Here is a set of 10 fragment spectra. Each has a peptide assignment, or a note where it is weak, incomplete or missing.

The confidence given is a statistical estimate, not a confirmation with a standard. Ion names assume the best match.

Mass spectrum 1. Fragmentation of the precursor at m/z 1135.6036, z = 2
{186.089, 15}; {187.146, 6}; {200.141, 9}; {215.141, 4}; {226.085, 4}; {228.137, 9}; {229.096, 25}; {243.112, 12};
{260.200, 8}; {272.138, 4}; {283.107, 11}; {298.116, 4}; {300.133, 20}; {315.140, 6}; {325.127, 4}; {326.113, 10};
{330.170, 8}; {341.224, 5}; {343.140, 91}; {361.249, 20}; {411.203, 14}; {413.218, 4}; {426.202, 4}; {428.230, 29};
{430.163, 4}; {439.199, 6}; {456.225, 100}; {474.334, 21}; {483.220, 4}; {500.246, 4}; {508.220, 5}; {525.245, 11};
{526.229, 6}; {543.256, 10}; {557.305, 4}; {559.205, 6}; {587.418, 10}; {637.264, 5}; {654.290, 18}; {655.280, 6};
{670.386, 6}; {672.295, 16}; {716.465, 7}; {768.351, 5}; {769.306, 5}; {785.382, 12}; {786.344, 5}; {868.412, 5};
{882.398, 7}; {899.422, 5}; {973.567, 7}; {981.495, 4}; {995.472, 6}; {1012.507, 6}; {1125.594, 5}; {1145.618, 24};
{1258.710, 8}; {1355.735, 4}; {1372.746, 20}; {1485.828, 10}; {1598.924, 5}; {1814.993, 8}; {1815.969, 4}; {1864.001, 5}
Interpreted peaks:
1145.618,y_10+
474.334,y_4+
361.249,y_3+
1372.746,y_12+
654.290,b_6-H2O+
672.295,b_6+
785.382,b_7+
525.245,b_5-H2O+
587.418,y_5+
1485.828,y_13+
543.256,b_5+
200.141,NI-CO internal
228.137,NI internal
330.170,ISE internal
1258.710,y_11+
260.200,y_2+
1814.993,y_16+
973.567,y_8+
716.465,y_6+
187.146,LT-CO internal
995.472,b_9-NH3+
526.229,b_5-NH3+
1012.507,b_9+
768.351,b_7-NH3+
1125.594,b_10+
1598.924,y_14+
341.224,LIN internal
430.163,GDQE internal
500.246,QEEI internal
1815.969,y_16+ 13C
215.141,LT internal
1355.735,y_12-NH3+
Rank 1: [+42.0106]-GQ[+0.9840]NISELINLGDQEEILTIK
Match confidence: likely
Could also be: [+42.0106]-GQN[+0.9840]ISELINLGDQEEILTIK (unlikely)

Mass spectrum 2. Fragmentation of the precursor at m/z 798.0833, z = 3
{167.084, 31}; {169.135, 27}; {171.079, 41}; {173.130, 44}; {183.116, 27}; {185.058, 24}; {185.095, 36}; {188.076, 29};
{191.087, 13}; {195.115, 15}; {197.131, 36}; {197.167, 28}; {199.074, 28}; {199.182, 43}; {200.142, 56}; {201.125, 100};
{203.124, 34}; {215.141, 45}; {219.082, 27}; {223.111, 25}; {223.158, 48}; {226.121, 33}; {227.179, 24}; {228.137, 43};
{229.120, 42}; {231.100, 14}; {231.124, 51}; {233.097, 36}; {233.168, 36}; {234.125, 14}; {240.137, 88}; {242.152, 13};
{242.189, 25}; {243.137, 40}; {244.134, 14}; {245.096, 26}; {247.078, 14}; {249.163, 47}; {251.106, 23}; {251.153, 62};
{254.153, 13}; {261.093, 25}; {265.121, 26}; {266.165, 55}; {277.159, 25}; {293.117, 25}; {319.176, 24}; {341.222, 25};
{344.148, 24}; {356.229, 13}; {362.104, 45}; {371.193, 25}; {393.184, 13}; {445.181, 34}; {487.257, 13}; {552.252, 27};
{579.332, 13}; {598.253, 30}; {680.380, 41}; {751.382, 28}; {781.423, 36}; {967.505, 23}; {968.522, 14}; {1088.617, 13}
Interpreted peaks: no ion series assigned
Rank 1: not identified

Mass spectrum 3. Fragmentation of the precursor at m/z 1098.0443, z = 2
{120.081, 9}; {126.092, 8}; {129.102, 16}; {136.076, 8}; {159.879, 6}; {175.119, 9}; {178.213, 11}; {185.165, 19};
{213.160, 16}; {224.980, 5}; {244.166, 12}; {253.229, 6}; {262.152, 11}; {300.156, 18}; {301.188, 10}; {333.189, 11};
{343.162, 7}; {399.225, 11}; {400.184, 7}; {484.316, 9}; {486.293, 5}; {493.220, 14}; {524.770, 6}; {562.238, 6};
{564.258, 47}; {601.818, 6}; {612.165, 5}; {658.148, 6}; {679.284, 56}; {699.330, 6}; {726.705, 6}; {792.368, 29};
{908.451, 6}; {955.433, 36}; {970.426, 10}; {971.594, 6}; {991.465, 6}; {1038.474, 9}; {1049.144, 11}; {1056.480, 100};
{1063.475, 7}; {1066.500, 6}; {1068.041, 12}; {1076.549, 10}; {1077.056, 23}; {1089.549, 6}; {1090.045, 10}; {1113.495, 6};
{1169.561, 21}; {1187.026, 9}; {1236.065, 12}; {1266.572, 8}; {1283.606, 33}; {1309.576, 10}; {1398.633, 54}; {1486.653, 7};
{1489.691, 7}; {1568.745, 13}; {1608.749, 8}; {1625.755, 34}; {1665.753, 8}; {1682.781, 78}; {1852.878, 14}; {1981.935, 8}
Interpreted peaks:
1056.480,y_9+
1682.781,y_15+
679.284,y_6+
1398.633,y_12+
564.258,y_5+
955.433,y_8+
1625.755,y_14+
1283.606,y_11+
792.368,y_7+
1169.561,y_10+
185.165,a_2+
300.156,LEG internal
213.160,b_2+
493.220,y_4+
1852.878,y_17+
1568.745,y_13+
333.189,y_3+
262.152,y_2+
399.225,b_4+
1038.474,y_9-H2O+
175.119,y_1+
126.092,immonium K(ac)-NH3
1266.572,y_11-NH3+
1981.935,y_18+
1608.749,y_14-NH3+
1665.753,y_15-NH3+
136.076,immonium Y
400.184,K[+42.0106]DN internal
343.162,GK[+42.0106]D internal
991.465,y_18++
Rank 1: VLEGLGGK[+42.0106]DNITYIDAC[+57.0215]ASR with an M+1 precursor
Match confidence: confident
Could also be: none found
Monoisotopic mass: 2193.0736 Da | Explained intensity: 71% | Order taken from the database: V1-L2

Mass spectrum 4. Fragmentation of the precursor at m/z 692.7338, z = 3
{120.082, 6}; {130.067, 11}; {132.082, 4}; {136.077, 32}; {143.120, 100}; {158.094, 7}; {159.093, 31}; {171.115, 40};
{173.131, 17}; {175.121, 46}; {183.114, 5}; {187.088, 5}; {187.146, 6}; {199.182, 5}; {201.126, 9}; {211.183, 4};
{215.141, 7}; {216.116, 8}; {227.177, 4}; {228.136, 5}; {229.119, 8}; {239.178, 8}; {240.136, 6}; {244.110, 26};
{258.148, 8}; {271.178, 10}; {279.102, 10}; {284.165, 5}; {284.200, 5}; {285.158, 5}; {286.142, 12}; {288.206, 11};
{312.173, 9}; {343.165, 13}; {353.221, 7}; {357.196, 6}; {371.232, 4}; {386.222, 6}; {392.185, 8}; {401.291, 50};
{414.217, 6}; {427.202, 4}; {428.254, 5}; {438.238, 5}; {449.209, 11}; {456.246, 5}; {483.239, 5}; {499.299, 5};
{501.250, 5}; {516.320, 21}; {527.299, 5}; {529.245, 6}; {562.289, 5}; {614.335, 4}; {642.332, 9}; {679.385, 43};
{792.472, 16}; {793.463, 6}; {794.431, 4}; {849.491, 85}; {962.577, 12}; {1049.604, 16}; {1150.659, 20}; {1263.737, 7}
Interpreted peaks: no ion series assigned
Rank 1: not identified

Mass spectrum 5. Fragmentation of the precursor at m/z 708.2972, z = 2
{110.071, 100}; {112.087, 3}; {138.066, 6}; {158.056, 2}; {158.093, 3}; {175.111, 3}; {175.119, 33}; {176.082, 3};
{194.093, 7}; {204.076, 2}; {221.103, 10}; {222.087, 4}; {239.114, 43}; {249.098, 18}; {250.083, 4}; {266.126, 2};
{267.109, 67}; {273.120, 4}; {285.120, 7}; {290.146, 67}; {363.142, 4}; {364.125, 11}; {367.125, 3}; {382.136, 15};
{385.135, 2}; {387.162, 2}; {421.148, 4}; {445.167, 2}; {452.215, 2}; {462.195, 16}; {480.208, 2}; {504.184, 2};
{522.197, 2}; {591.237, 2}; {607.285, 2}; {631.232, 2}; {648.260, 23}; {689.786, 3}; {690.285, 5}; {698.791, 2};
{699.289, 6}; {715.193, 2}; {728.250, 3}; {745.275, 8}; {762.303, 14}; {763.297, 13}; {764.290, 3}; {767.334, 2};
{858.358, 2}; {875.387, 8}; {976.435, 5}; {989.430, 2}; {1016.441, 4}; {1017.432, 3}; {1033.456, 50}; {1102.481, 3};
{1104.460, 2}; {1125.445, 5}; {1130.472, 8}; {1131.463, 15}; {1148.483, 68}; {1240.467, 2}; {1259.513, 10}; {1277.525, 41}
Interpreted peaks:
110.071,immonium H
1148.483,y_11+
267.109,b_2+
290.146,y_2+
1033.456,y_10+
239.114,a_2+
1277.525,y_12+
175.119,y_1+
648.260,y_6+
249.098,b_2-H2O+
462.195,y_4+
1131.463,y_11-NH3+
382.136,b_3+
762.303,y_7+
763.297,y_7+ 13C
364.125,b_3-H2O+
1259.513,y_12-H2O+
1130.472,y_11-H2O+
745.275,y_7-NH3+
875.387,y_8+
699.289,prec-NH3++
1125.445,b_11+
976.435,y_9+
273.120,y_2-NH3+
421.148,b_4-H2O+
158.093,y_1-NH3+
764.290,y_7+ 13C2
112.087,immonium R-NH3
445.167,y_4-NH3+
631.232,y_6-NH3+
1240.467,b_12+
480.208,y_9-NH3++
522.197,b_5-H2O+
698.791,prec-H2O++
387.162,y_3-H2O+
591.237,y_5+
767.334,b_7+
858.358,y_8-NH3+
Rank 1: HEN[+0.9840]GTINGEGDDR with an M+1 precursor
Match confidence: confident
Could also be: none found
Monoisotopic mass: 1413.5757 Da | Explained intensity: 88% | Order taken from the database: G10-D11

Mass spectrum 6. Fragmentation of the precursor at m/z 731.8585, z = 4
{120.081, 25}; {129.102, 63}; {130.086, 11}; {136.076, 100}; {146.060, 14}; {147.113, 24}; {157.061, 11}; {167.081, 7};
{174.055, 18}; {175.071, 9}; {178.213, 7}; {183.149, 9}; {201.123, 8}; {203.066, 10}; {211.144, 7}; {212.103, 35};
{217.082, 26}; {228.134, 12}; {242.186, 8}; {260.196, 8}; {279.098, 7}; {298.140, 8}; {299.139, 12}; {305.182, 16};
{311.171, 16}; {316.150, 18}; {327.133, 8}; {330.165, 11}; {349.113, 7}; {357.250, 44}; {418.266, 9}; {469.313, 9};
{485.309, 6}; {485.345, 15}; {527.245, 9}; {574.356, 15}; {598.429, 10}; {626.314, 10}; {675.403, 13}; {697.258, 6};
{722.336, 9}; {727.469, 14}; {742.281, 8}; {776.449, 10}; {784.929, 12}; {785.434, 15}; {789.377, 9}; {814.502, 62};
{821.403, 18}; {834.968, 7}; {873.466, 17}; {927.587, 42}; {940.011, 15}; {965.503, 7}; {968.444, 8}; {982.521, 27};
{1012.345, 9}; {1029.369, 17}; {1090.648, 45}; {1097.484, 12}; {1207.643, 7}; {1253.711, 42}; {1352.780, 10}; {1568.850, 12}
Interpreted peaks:
136.076,immonium Y
129.102,y_1-H2O+
814.502,y_7+
1090.648,y_9+
357.250,y_3+
927.587,y_8+
1253.711,y_10+
212.103,PN internal
217.082,SE internal
147.113,y_1+
316.150,VSE internal
311.171,PNV internal
785.434,y_13++ 13C
940.011,y_16++
485.345,y_4+
727.469,y_6+
1568.850,y_13+
299.139,YY-CO internal
784.929,y_13++
130.086,y_1-NH3+
157.061,b_1+
330.165,LSE internal
626.314,PNVSEV internal
1352.780,y_11+
598.429,y_5+
527.245,YYLS internal
183.149,PI-CO internal
242.186,y_2-H2O+
201.123,LS internal
298.140,VSE-H2O internal
327.133,YY internal
260.196,y_2+
211.144,PI internal
Rank 1: [+42.0106]-NDKWTGWN[+0.9840]PNVSEVYYLSELKPIK with an M+1 precursor
Match confidence: unlikely
Could also be: [+42.0106]-N[+0.9840]DKWTGWN[+0.9840]PNVSEVYYLSELKPIK (unlikely); [+42.0106]-NDKWTGWN[+0.9840]PN[+0.9840]VSEVYYLSELKPIK (unlikely); [+42.0106]-N[+0.9840]DKWTGWNPNVSEVYYLSELKPIK with an M+1 precursor (unlikely)

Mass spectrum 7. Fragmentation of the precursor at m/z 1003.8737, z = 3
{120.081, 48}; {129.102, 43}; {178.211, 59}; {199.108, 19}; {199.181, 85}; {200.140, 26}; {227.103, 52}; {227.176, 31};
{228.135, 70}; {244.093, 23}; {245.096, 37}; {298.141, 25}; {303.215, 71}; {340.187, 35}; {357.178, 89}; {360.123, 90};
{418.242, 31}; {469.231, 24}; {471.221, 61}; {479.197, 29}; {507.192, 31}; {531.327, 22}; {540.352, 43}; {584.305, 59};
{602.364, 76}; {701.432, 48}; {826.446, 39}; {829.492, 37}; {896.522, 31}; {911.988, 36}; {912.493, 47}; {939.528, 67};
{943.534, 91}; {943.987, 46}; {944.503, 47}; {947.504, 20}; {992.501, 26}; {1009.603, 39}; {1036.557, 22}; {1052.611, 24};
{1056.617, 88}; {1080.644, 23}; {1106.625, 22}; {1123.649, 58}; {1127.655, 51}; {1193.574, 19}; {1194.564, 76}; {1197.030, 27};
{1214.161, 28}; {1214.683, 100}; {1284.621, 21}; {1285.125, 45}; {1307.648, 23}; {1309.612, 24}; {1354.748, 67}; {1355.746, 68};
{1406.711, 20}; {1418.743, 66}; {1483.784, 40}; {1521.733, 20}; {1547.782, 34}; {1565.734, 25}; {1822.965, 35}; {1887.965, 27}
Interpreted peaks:
1214.683,y_11+
943.534,y_8+
1056.617,y_9+
602.364,y_5+
303.215,y_2+
1355.746,y_13-CH4SO+ 13C
1354.748,y_13-CH4SO+
939.528,b_8+
1418.743,y_13+
1123.649,b_10+
1127.655,y_10+
701.432,y_6+
944.503,y_17++ 13C
912.493,y_17-CH4SO++ 13C
943.987,y_17++
129.102,y_1-H2O+
1483.784,y_14-CH4SO+
829.492,y_7+
911.988,y_17-CH4SO++
340.187,PEL internal
1822.965,y_17-CH4SO+
1547.782,y_14+
418.242,y_3+
298.141,APE internal
469.231,PELE internal
1052.611,b_9+
1106.625,b_10-NH3+
531.327,y_4+
Rank 1: [+42.0106]-AIEN[+0.9840]IKNIIAPELEGM[+15.9949]SALNQVAIDRK
Match confidence: probable
Could also be: [+42.0106]-AIENIKN[+0.9840]IIAPELEGM[+15.9949]SALNQVAIDRK (unlikely)
Monoisotopic mass: 3008.5852 Da | Precursor error: +4.7 ppm | Explained intensity: 50% | Order taken from the database: A1-I8, P11-L13, G15-M16, R26-K27

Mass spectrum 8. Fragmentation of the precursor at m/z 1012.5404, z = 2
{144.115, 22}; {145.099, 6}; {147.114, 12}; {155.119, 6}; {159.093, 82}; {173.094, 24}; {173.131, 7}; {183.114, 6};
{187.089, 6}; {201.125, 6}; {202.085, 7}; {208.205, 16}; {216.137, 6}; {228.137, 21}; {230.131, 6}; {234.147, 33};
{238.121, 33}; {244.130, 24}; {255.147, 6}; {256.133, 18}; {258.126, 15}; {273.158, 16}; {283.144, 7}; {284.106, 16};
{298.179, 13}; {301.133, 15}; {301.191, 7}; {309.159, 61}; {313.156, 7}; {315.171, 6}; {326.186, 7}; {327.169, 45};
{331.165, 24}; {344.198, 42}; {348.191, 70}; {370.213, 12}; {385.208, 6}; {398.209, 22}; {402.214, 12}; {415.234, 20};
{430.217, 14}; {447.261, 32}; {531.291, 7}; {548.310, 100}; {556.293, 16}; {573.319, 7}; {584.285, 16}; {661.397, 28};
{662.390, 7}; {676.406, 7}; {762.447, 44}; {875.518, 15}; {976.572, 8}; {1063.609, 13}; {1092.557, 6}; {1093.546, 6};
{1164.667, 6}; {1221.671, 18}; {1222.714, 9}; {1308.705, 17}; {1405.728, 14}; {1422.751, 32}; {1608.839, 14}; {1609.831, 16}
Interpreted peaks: no ion series assigned
Rank 1: no confident match

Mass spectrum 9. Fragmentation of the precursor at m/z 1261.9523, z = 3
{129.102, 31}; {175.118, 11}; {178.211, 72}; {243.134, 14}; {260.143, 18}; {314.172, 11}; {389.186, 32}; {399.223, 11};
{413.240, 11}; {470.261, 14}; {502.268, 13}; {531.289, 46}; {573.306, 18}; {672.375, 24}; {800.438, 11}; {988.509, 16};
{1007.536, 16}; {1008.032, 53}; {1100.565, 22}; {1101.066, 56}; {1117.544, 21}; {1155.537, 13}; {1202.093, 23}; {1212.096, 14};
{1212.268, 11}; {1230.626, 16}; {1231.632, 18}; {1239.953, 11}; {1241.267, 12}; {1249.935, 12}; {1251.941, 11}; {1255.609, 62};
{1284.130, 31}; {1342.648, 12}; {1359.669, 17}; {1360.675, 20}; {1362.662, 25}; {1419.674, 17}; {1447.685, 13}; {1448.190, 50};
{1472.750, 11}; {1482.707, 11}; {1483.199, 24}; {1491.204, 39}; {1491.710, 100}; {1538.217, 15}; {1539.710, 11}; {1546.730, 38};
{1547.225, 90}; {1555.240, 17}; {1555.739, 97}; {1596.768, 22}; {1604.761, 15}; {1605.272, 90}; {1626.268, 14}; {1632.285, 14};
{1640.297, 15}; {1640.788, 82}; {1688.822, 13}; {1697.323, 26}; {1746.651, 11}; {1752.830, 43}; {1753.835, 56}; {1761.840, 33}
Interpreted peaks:
1491.710,y_27++
1555.739,y_28++
1605.272,y_29++
1547.225,y_28-NH3++
1640.788,y_30++
1255.609,prec-NH3+++
1101.066,y_19++
1008.032,y_17++
1448.190,y_26++
531.289,y_4+
1752.830,y_32-H2O++
1546.730,y_28-H2O++
1761.840,y_32++
389.186,b_3+
1697.323,y_31++
1362.662,y_24++
672.375,b_6+
1483.199,y_27-NH3++
1202.093,y_21++
1596.768,y_29-NH3++
1117.544,y_9+
1360.675,y_11+ 13C
573.306,b_5+
260.143,b_2+
1231.632,y_10+ 13C
1419.674,y_25++
1359.669,y_11+
988.509,y_8+
1230.626,y_10+
243.134,EL internal
1626.268,b_30++
1632.285,y_30-NH3++
1212.096,b_23++
1155.537,b_22++
1688.822,y_31-NH3++
502.268,b_4+
1342.648,y_11-NH3+
175.118,y_1+
1472.750,y_12+
314.172,ELA internal
800.438,b_7+
1482.707,y_27-H2O++
413.240,ELAV internal
Rank 1: MKELAVQSGNGTYSDADRGSIQ[+0.9840]IEIEQLTDEINR with an M+2 precursor
Match confidence: probable
Could also be: MKELAVQSGN[+0.9840]GTYSDADRGSIQIEIEQLTDEINR with an M+2 precursor (unlikely)
Monoisotopic mass: 3780.8112 Da | Explained intensity: 75% | Order taken from the database: M1-K2, G11-Y13, S14-D15, A16-D17, R18-Q22, Q27-D30, E31-N33

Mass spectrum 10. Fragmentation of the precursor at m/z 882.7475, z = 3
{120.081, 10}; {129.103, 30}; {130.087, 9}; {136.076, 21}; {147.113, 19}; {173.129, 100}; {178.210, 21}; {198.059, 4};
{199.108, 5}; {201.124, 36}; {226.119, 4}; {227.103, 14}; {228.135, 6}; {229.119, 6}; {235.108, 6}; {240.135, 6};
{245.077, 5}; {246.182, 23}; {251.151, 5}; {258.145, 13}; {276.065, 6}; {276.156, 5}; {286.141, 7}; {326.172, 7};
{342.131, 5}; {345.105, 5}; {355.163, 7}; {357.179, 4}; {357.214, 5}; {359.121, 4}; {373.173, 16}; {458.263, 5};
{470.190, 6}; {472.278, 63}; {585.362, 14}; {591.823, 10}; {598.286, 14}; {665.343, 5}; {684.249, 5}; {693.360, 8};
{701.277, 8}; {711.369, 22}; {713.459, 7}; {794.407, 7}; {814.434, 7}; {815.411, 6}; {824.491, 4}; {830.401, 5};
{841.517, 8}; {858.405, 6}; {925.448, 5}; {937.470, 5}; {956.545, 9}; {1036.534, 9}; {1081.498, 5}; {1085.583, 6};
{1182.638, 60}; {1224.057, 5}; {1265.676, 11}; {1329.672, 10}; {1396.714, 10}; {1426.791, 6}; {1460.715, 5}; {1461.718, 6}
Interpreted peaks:
173.129,a_2+
472.278,y_4+
1182.638,y_10+
201.124,b_2+
129.103,y_1-H2O+
246.182,y_2+
711.369,PEDQKL internal
147.113,y_1+
373.173,b_4+
585.362,y_5+
227.103,PE internal
598.286,PEDQK internal
258.145,b_3+
1265.676,y_11-CH4SO+
1329.672,y_11+
1396.714,y_12-CH4SO+
591.823,y_10++
130.087,y_1-NH3+
956.545,y_8+
841.517,y_7+
355.163,b_4-H2O+
286.141,LGD internal
326.172,PEV internal
713.459,y_6+
1085.583,y_9+
240.135,b_3-H2O+
228.135,LN internal
1461.718,y_12+ 13C
229.119,DL internal
470.190,PEDQ internal
357.214,y_3-H2O+
1460.715,y_12+
342.131,PED internal
199.108,PE-CO internal
665.343,y_11++
245.077,DE internal
345.105,NN[+0.9840]D internal
359.121,DEN internal
824.491,y_7-NH3+
357.179,ENL internal
Rank 1: SLGDLNN[+0.9840]DENLMM[+15.9949]PEDQKLPEVK
Match confidence: unlikely
Could also be: SLGDLNNDEN[+0.9840]LMM[+15.9949]PEDQKLPEVK (unlikely); SLGDLN[+0.9840]NDENLMM[+15.9949]PEDQKLPEVK (unlikely)

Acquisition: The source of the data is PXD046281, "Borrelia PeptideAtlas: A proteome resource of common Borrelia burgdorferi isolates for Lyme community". Sampled organism(s): Borreliella burgdorferi. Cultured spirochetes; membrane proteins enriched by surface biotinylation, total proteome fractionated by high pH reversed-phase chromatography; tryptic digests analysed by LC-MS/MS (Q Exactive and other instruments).